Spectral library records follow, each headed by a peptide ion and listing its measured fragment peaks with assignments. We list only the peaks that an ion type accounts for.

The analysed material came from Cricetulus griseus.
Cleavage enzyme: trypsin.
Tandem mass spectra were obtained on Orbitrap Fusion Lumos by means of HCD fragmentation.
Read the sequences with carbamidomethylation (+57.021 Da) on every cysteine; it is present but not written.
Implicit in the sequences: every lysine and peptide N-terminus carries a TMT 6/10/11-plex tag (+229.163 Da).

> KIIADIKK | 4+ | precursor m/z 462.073
m_z=230.170, ab=999, label=cleaved tag
m_z=294.218, ab=420, label=b1²⁺
m_z=350.760, ab=371, label=b2²⁺
m_z=376.276, ab=409, label=y1
m_z=407.301, ab=226, label=b3²⁺
m_z=423.812, ab=542, label=y3²⁺
m_z=442.820, ab=88, label=b4²⁺
m_z=481.325, ab=106, label=y4²⁺
m_z=500.334, ab=657, label=b5²⁺
m_z=516.844, ab=252, label=y5²⁺
m_z=573.387, ab=276, label=y6²⁺
m_z=587.428, ab=118, label=b1
m_z=629.928, ab=196, label=y7²⁺
m_z=999.659, ab=175, label=b5
Certainty: very high

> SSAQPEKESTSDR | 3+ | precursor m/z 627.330
m_z=158.092, ab=108, label=y1-NH3
m_z=175.119, ab=999, label=y1
m_z=230.170, ab=804, label=cleaved tag
m_z=273.120, ab=88, label=y2-NH3
m_z=289.207, ab=145, label=a1
m_z=317.203, ab=232, label=b1
m_z=376.240, ab=58, label=a2
m_z=404.234, ab=212, label=b2
m_z=447.277, ab=113, label=a3
m_z=475.271, ab=592, label=b3
m_z=526.283, ab=201, label=y7²⁺
m_z=565.258, ab=259, label=y5
m_z=575.336, ab=207, label=a4
m_z=593.846, ab=120, label=b7²⁺
m_z=603.330, ab=675, label=b4
m_z=621.326, ab=151, label=p-H2O³⁺
m_z=621.660, ab=201, label=p-NH3³⁺
m_z=639.331, ab=302, label=y9²⁺
m_z=658.367, ab=137, label=b8²⁺
m_z=694.300, ab=107, label=y6
m_z=694.853, ab=73, label=y10-NH3²⁺
m_z=703.361, ab=63, label=y10²⁺
m_z=738.878, ab=66, label=y11²⁺
m_z=782.394, ab=150, label=y12²⁺
m_z=795.923, ab=60, label=b11²⁺
m_z=829.426, ab=175, label=b6
m_z=853.432, ab=428, label=b12²⁺
m_z=1260.628, ab=72, label=y9-NH3
m_z=1277.656, ab=248, label=y9
Certainty: very high

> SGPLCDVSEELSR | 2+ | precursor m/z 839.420
m_z=155.081, ab=67, label=GP internal
m_z=158.092, ab=77, label=y1-NH3
m_z=175.119, ab=435, label=y1
m_z=217.082, ab=79, label=SE internal
m_z=230.170, ab=807, label=cleaved tag
m_z=245.124, ab=163, label=y2-NH3
m_z=262.151, ab=73, label=y2
m_z=276.065, ab=99, label=CD internal
m_z=289.207, ab=251, label=a1
m_z=317.202, ab=394, label=b1
m_z=346.124, ab=52, label=SEE internal
m_z=346.228, ab=80, label=a2
m_z=358.209, ab=95, label=y3-NH3
m_z=374.224, ab=301, label=b2
m_z=375.134, ab=59, label=CDV internal
m_z=375.236, ab=283, label=y3
m_z=486.201, ab=86, label=PLCD internal
m_z=504.278, ab=312, label=y4
m_z=556.366, ab=259, label=a4
m_z=584.361, ab=307, label=b4
m_z=633.320, ab=97, label=y5
m_z=716.396, ab=80, label=a5
m_z=720.353, ab=112, label=y6
m_z=744.392, ab=167, label=b5
m_z=819.421, ab=999, label=y7
m_z=830.414, ab=255, label=p-H2O²⁺
m_z=859.418, ab=890, label=b6
m_z=934.446, ab=167, label=y8
m_z=958.488, ab=197, label=b7
m_z=1027.509, ab=66, label=b8-H2O
m_z=1045.520, ab=162, label=b8
m_z=1094.479, ab=228, label=y9
m_z=1174.562, ab=272, label=b9
m_z=1207.558, ab=75, label=y10
m_z=1275.616, ab=59, label=a10
m_z=1303.605, ab=314, label=b10
m_z=1304.618, ab=368, label=y11
m_z=1343.632, ab=94, label=y12-H2O
m_z=1361.637, ab=405, label=y12
m_z=1416.686, ab=58, label=b11
Certainty: very high

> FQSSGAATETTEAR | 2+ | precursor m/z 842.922
m_z=158.092, ab=103, label=y1-NH3
m_z=175.119, ab=348, label=y1
m_z=229.129, ab=110, label=y2-NH3
m_z=230.170, ab=999, label=cleaved tag
m_z=246.156, ab=549, label=y2
m_z=349.244, ab=255, label=a1
m_z=377.239, ab=316, label=b1
m_z=477.302, ab=94, label=a2
m_z=505.298, ab=274, label=b2
m_z=577.294, ab=173, label=y5
m_z=592.330, ab=97, label=b3
m_z=679.362, ab=85, label=b4
m_z=736.385, ab=121, label=b5
m_z=779.425, ab=91, label=a6
m_z=807.421, ab=179, label=b6
m_z=834.416, ab=176, label=p-NH3²⁺
m_z=878.457, ab=156, label=b7
m_z=879.460, ab=171, label=b7 M+1
m_z=979.507, ab=66, label=b8
m_z=1006.481, ab=77, label=y10
m_z=1007.484, ab=96, label=y10 M+1
m_z=1093.514, ab=79, label=y11
m_z=1108.548, ab=76, label=b9
m_z=1180.546, ab=140, label=y12
m_z=1308.608, ab=99, label=y13
Certainty: very high